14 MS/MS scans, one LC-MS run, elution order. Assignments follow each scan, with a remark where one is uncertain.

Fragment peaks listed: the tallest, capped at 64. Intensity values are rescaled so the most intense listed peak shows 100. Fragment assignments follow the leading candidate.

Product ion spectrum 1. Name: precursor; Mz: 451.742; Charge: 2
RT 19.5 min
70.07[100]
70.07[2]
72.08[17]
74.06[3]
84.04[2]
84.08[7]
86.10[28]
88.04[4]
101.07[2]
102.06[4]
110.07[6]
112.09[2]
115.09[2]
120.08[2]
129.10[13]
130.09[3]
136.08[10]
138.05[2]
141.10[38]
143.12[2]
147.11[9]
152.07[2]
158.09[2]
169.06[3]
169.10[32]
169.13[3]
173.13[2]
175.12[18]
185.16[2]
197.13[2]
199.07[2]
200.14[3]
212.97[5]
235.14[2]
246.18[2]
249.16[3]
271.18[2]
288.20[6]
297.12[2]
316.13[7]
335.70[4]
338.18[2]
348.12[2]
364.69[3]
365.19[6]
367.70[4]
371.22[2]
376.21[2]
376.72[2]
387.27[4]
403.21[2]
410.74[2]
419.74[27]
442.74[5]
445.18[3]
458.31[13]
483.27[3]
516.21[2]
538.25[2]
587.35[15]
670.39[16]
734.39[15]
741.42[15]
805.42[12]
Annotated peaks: 175.12 [y1] | 288.20 [y2] | 387.27 [y3] | 458.31 [y4] | 587.35 [y5] | 734.39 [y6] | 367.70 [y6^2] | 805.42 [y7] | 403.21 [y7^2] | 169.10 [b2] | 316.13 [b3] | 445.18 [b4] | 516.21 [b5] | 158.09 [y1-17] | 271.18 [y2-17] | 670.39 [y6-64] | 335.70 [y6-64^2] | 741.42 [y7-64] | 371.22 [y7-64^2] | 141.10 [a2] | 419.74 [p-64^2] | 442.74 [p-18^2] | 348.12 [AM[Oxidation]E internal] | 70.07 [imm(P)] | 72.08 [imm(V)] | 84.04 [imm(E-18)] | 86.10 [imm(L/I)] | 102.06 [imm(E)] | 112.09 [imm(R-17)]
Ranked matches:
  PAM[Oxidation]EAVIR | 99%
Mods: oxidation on M3
Elemental formula: C38H67N11O12S
Share of listed intensity explained: 77%
Cleavages seen: 7 of 7
Stretches of unproven order: none

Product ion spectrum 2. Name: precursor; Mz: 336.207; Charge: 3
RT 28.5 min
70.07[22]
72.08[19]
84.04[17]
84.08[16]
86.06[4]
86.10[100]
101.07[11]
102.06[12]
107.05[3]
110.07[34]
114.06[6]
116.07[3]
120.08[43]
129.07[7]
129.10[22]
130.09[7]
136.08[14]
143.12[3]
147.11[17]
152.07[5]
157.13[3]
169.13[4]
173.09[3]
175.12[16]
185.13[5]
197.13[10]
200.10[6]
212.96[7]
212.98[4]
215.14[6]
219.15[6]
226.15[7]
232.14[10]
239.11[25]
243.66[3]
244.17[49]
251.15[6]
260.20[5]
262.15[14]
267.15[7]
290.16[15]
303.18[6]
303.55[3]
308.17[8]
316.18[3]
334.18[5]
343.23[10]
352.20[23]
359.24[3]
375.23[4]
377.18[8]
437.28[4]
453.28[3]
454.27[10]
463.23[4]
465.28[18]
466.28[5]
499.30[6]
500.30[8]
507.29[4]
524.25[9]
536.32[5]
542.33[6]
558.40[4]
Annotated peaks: 147.11 [y1] | 244.17 [y2] | 343.23 [y3] | 542.33 [y5] | 239.11 [b2] | 352.20 [b3] | 465.28 [b4] | 536.32 [b5] | 129.10 [y1-18] | 130.09 [y1-17] | 226.15 [y2-18] | 453.28 [y4-18] | 454.27 [y4-17] | 334.18 [b3-18] | 157.13 [IA-28 internal] | 169.13 [VP-28 internal] | 185.13 [IA internal] | 197.13 [VP internal] | 200.10 [AQ internal] | 215.14 [TL internal] | 70.07 [imm(P)] | 72.08 [imm(V)] | 84.04 [imm(Q-17)] | 84.08 [imm(K-17)] | 86.10 [imm(L/I)] | 101.07 [imm(Q)] | 110.07 [imm(H)]
Ranked matches:
  HTLIAQVPK | 99%
Mods: none
Elemental formula: C46H79N13O12
Share of listed intensity explained: 62%
Cleavages seen: 7 of 8
Stretches of unproven order: H1-T2

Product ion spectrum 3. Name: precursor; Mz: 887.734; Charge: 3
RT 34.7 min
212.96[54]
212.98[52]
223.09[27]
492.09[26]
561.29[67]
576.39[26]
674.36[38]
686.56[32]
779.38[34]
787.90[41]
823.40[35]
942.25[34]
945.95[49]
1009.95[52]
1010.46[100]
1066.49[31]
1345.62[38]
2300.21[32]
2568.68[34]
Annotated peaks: 561.29 [y5] | 674.36 [y6] | 787.90 [y14^2] | 823.40 [y15^2] | 1009.95 [y18^2] | 1066.49 [y19^2] | 779.38 [y14-17^2] | 1010.46 [y18^2 isotope]
Ranked matches:
  NN[Deamidated]GQNLEEDAGQNEQKTDLPSTEK picked at isotope +1 | 70%
  N[Deamidated]NGQNLEEDAGQNEQKTDLPSTEK picked at isotope +1 | 10%
  NNGQN[Deamidated]LEEDAGQNEQKTDLPSTEK picked at isotope +1 | 5%

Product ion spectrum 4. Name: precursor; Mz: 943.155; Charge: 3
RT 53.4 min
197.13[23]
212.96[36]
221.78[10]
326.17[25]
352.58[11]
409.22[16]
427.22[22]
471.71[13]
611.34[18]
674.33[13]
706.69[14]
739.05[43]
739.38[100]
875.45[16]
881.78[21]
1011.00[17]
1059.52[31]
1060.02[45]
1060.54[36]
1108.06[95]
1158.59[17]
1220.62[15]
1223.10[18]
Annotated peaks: 409.22 [y3] | 1011.00 [y20^2] | 1059.52 [y21^2] | 1108.06 [y22^2] | 1158.59 [y23^2] | 1223.10 [y24^2] | 611.34 [b6] | 326.17 [PVE internal] | 427.22 [PVET internal] | 1060.02 [y21^2 isotope]
Ranked matches:
  ALPVETPPPGPEGAPSAPRPVPGAC[Propionamide]FSR picked at isotope +2 | 60%

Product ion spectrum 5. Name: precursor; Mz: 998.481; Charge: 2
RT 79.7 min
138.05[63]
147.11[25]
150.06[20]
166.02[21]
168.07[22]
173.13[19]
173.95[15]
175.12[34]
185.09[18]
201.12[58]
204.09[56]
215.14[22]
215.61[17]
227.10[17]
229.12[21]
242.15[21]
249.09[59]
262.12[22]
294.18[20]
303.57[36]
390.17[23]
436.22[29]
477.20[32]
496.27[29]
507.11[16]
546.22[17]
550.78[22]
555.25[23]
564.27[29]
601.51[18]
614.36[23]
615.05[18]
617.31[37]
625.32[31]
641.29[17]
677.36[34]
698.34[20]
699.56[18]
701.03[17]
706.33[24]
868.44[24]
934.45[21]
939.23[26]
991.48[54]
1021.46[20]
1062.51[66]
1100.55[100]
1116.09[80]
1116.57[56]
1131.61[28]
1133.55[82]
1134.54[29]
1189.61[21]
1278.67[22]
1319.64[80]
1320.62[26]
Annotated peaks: 147.11 [y1] | 436.22 [y3] | 564.27 [y4] | 677.36 [y5] | 934.45 [y7] | 991.48 [y8] | 1133.55 [y10] | 1319.64 [y11] | 249.09 [b2] | 477.20 [b4] | 1062.51 [b10] | 185.09 [b2-64] | 546.22 [b5-18]
Ranked matches:
  TM[Oxidation]LDSLWAAGQELQAW[Dioxidation]K | 90%
Mods: oxidation on M2 and dioxidation on W16
Elemental formula: C88H134N22O29S
Share of listed intensity explained: 30%
Cleavages seen: 10 of 16
Stretches of unproven order: T1-M2, L3-D4, S5-L6, Q11-E12, A15-W16

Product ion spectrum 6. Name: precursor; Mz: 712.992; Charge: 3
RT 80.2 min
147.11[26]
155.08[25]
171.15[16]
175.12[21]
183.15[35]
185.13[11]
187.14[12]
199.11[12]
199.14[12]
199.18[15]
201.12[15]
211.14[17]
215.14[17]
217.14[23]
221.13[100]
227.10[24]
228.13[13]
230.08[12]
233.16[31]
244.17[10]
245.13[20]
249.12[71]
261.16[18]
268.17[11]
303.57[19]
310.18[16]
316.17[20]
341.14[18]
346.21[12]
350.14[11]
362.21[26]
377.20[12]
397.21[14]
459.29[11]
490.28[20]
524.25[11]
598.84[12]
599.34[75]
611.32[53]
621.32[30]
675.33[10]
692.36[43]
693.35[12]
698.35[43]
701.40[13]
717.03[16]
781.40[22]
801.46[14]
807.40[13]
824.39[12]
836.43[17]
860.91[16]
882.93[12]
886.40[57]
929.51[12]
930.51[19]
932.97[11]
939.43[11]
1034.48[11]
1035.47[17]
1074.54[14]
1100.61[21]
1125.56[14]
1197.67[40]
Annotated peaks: 147.11 [y1] | 310.18 [y2] | 611.32 [y5] | 698.35 [y6] | 886.40 [y8] | 249.12 [b2] | 362.21 [b3] | 939.43 [b8] | 221.13 [a2]
Ranked matches:
  TFIFSDLDYM[Oxidation]GMSPGFYK picked at isotope +2 | 90%
Mods: oxidation on M10
Elemental formula: C100H139N19O29S2
Share of listed intensity explained: 29%
Cleavages seen: 8 of 17
Stretches of unproven order: T1-F2, F4-D8, Y9-M10, G11-M12, P14-F16

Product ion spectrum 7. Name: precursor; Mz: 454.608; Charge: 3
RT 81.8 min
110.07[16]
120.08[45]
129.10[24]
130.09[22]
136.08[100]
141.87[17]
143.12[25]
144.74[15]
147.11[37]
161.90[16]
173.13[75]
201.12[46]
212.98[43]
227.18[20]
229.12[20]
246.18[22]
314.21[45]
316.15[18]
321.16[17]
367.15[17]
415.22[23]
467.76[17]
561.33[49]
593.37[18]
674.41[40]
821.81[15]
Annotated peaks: 147.11 [y1] | 246.18 [y2] | 561.33 [y5] | 674.41 [y6] | 467.76 [y8^2] | 201.12 [b2] | 314.21 [b3] | 129.10 [y1-18] | 130.09 [y1-17] | 173.13 [a2] | 227.18 [LL internal] | 229.12 [LD internal] | 316.15 [LDS internal] | 415.22 [DSLV internal] | 136.08 [imm(Y)]
Ranked matches:
  SLLIPYLDSLVK picked at isotope +1 | 99%
Mods: none
Elemental formula: C65H109N13O18
Share of listed intensity explained: 70%
Cleavages seen: 7 of 11
Stretches of unproven order: S1-L2, P5-Y6, D8-L10

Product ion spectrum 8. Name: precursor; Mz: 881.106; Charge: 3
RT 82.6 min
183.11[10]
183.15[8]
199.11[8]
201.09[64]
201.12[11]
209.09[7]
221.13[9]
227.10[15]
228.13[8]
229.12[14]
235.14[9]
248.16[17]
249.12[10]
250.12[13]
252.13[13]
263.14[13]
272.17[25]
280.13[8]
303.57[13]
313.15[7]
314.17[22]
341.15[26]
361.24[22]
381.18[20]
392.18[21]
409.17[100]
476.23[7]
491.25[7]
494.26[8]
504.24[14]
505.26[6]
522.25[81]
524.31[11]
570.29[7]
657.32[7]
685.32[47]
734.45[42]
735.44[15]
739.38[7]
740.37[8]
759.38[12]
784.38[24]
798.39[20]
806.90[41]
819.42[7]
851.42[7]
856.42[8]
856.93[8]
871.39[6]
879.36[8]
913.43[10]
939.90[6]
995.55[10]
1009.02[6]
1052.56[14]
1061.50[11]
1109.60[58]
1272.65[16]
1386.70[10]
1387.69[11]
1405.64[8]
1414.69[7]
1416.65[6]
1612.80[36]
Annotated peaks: 248.16 [y2] | 361.24 [y3] | 524.31 [y4] | 734.45 [y6] | 995.55 [y8] | 1052.56 [y9] | 1109.60 [y10] | 1272.65 [y11] | 1386.70 [y12] | 1612.80 [y14] | 806.90 [y14^2] | 798.39 [y14-17^2] | 209.09 [b2-17] | 280.13 [b3-17] | 409.17 [b4-17] | 522.25 [b5-17] | 685.32 [b6-17] | 784.38 [b7-17] | 913.43 [b8-17] | 199.11 [PE-28 internal] | 201.09 [AE internal] | 201.12 [VE-28 internal] | 227.10 [PE internal] | 229.12 [VE internal] | 235.14 [YV-28 internal] | 263.14 [YV internal] | 314.17 [AEL internal] | 341.15 [PEN internal] | 392.18 [YVE internal] | 491.25 [YVEV internal] | 505.26 [ELYV internal] | 1387.69 [y12 isotope]
Ranked matches:
  QPAELYVEVPENYGGNFPLYLTK | 90%
Mods: none
Elemental formula: C124H181N27O37
Share of listed intensity explained: 72%
Cleavages seen: 10 of 22
Stretches of unproven order: Q1-V9, P10-E11, N16-F17, P18-L19, T22-K23

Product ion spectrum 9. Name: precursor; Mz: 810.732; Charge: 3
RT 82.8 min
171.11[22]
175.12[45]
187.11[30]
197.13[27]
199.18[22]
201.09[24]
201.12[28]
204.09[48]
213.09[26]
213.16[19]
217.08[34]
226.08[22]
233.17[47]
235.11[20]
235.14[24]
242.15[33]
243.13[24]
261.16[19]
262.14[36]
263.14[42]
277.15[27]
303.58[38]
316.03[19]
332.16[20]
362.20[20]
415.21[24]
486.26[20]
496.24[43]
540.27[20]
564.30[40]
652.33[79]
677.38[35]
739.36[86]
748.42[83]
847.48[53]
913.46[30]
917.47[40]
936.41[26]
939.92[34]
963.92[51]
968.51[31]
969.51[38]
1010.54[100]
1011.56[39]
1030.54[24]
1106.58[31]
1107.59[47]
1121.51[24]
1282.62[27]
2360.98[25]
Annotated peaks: 362.20 [y3] | 564.30 [y5] | 677.38 [y6] | 748.42 [y7] | 847.48 [y8] | 1010.54 [y9] | 217.08 [b2]
Ranked matches:
  TDTTSTEAELEQLYVALTTSQK picked at isotope +1 | 50%
  TDTTSTEAELEQ[Deamidated]LYVALTTSQK | 40%

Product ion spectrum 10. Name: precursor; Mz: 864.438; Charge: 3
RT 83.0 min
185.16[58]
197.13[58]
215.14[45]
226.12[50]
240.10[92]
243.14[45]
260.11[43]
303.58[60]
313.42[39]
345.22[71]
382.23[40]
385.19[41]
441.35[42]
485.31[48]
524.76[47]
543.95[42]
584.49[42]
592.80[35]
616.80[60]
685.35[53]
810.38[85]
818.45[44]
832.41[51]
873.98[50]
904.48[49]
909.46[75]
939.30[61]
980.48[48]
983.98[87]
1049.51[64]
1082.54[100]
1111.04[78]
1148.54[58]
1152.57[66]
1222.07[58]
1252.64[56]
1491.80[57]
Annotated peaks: 810.38 [y7] | 980.48 [y9] | 1152.57 [y11] | 260.11 [b2]
Ranked matches:
  QMAVSYITATTTAVATAVGMNM[Oxidation]LTK picked at isotope +1 | 35%
  QMAVSYITATTTAVATAVGM[Oxidation]NMLTK picked at isotope +1 | 25%

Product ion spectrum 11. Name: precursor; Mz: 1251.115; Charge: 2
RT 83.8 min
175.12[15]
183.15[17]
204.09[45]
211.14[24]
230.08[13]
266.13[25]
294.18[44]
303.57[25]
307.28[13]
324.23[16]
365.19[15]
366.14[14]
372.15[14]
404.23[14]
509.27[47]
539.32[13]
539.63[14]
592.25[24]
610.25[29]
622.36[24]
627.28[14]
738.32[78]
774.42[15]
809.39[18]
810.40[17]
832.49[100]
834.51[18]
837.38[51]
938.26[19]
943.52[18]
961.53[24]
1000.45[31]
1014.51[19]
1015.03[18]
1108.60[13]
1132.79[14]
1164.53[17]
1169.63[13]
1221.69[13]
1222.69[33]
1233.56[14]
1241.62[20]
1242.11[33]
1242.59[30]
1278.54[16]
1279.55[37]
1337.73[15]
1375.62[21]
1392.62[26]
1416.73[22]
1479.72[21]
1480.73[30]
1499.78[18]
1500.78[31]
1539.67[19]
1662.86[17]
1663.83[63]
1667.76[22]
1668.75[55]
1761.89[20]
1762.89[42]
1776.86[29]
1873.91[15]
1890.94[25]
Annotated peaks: 294.18 [y2] | 509.27 [y4] | 622.36 [y5] | 832.49 [y7] | 961.53 [y8] | 1108.60 [y9] | 1221.69 [y10] | 1499.78 [y12] | 1662.86 [y13] | 1761.89 [y14] | 230.08 [b2] | 372.15 [b4] | 610.25 [b6] | 738.32 [b7] | 837.38 [b8] | 1000.45 [b9] | 1278.54 [b11] | 1667.76 [b14] | 404.23 [y3-18] | 943.52 [y8-18] | 592.25 [b6-18] | 809.39 [a8] | 1241.62 [p-17^2] | 324.23 [PLL internal] | 365.19 [HQV internal] | 539.32 [PLLSQ internal] | 1222.69 [y10 isotope] | 1279.55 [b11 isotope] | 1500.78 [y12 isotope] | 1668.75 [b14 isotope] | 1762.89 [y14 isotope]
Ranked matches:
  DNAATHQVYYDLFEPLLSQFK picked at isotope +2 | 99%
Mods: none
Elemental formula: C116H167N27O35
Share of listed intensity explained: 56%
Cleavages seen: 13 of 20
Stretches of unproven order: D1-N2, T5-H6, Y10-D11, P15-L16, S18-Q19, F20-K21

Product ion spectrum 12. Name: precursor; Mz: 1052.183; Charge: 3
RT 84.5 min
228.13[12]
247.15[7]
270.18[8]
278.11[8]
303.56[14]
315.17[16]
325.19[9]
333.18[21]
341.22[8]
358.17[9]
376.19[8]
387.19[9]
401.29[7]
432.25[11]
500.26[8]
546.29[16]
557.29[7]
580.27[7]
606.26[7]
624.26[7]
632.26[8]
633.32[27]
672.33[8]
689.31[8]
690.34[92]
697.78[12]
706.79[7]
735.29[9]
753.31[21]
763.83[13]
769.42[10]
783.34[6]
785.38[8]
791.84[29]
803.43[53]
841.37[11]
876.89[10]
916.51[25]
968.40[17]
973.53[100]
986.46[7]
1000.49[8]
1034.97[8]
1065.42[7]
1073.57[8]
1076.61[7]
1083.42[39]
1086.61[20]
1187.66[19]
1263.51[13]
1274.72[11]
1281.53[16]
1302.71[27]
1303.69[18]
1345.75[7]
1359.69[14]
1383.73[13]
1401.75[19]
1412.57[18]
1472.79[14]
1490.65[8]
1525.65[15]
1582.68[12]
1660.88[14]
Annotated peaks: 333.18 [y3] | 432.25 [y4] | 546.29 [y5] | 633.32 [y6] | 690.34 [y7] | 803.43 [y8] | 916.51 [y9] | 973.53 [y10] | 1086.61 [y11] | 1187.66 [y12] | 1401.75 [y14] | 1472.79 [y15] | 247.15 [b2] | 376.19 [b3] | 753.31 [b6] | 968.40 [b8] | 1083.42 [b9] | 1281.53 [b11] | 1412.57 [b12] | 1525.65 [b13] | 1582.68 [b14] | 315.17 [y3-18] | 672.33 [y7-18] | 358.17 [b3-18] | 606.26 [b5-18] | 689.31 [b6-64] | 1065.42 [b9-18] | 1263.51 [b11-18] | 228.13 [GVA internal] | 270.18 [IGV internal] | 341.22 [IGVA internal] | 387.19 [AVDT internal]
Ranked matches:
  VFEM[Oxidation]TESQDPTMIGVAVDTIGILGSNVEGK picked at isotope +1 | 99%
Mods: oxidation on M4
Elemental formula: C135H221N33O49S2
Share of listed intensity explained: 66%
Cleavages seen: 21 of 29
Stretches of unproven order: V1-F2, M4-E6, S7-Q8, P10-T11, V17-D18, E28-K30

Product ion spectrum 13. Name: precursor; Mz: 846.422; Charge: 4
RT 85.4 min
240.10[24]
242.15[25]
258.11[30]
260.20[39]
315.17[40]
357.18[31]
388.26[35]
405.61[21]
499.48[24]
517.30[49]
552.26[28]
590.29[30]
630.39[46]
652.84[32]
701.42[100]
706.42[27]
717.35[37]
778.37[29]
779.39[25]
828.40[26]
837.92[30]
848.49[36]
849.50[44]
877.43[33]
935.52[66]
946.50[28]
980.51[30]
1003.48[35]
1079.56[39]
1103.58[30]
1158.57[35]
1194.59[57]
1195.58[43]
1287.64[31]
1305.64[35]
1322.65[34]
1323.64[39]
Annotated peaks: 260.20 [y2] | 388.26 [y3] | 517.30 [y4] | 630.39 [y5] | 701.42 [y6] | 848.49 [y7] | 935.52 [y8] | 1079.56 [y10] | 1194.59 [y11] | 1322.65 [y12] | 315.17 [b3] | 1305.64 [y12-17] | 652.84 [y12-18^2] | 717.35 [b6-18] | 1003.48 [b9-18] | 240.10 [EQ-18 internal] | 242.15 [QI internal] | 258.11 [EQ internal] | 849.50 [y7 isotope] | 1323.64 [y12 isotope]
Ranked matches:
  INSWFSANTVEQIVDNLQQDGSSFALEQLK picked at isotope +1 | 85%
Mods: none
Elemental formula: C149H229N39O51
Share of listed intensity explained: 63%
Cleavages seen: 11 of 29
Stretches of unproven order: I1-S3, W4-Q18, G21-S22, L29-K30

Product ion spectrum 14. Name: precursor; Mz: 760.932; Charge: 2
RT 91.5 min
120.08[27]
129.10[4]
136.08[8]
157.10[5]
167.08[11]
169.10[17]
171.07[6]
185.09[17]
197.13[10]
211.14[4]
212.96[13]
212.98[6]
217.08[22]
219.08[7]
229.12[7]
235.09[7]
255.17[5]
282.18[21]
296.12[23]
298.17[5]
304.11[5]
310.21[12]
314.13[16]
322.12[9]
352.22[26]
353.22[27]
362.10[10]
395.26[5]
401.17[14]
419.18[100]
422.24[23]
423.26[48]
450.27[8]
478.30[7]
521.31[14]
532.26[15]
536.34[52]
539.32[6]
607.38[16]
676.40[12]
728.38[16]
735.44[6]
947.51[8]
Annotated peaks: 235.09 [y2] | 322.12 [y3] | 419.18 [y4] | 532.26 [y5] | 728.38 [y7] | 255.17 [b2] | 352.22 [b3] | 423.26 [b4] | 536.34 [b5] | 607.38 [b6] | 217.08 [y2-18] | 304.11 [y3-18] | 401.17 [y4-18] | 676.40 [b7-18] | 395.26 [a4] | 157.10 [PS-28 internal] | 167.08 [PS-18 internal] | 169.10 [PA internal] | 185.09 [PS internal] | 197.13 [VP internal] | 211.14 [LP internal] | 282.18 [LPA internal] | 296.12 [PSE-18 internal] | 298.17 [LPS internal] | 310.21 [PVL internal] | 314.13 [PSE internal] | 353.22 [PALA internal] | 539.32 [PALASV internal]
Ranked matches:
  [Formyl]-LLPALASVPVLPSES | 90%
Mods: formylation on the N-terminus
Elemental formula: C70H117N15O22
Share of listed intensity explained: 77%
Cleavages seen: 10 of 14
Stretches of unproven order: L1-L2, S7-V8, P9-V10, E14-S15

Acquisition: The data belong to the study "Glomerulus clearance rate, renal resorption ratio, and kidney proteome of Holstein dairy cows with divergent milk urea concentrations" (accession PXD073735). The material is from Bos taurus. Conditions of this sample: strain: German Holstein; material: kidney cortex and medulla; medium: total mixed ration, 15% crude protein. The proteins underwent trypsin digestion. Mass spectrometer used: Q Exactive HF.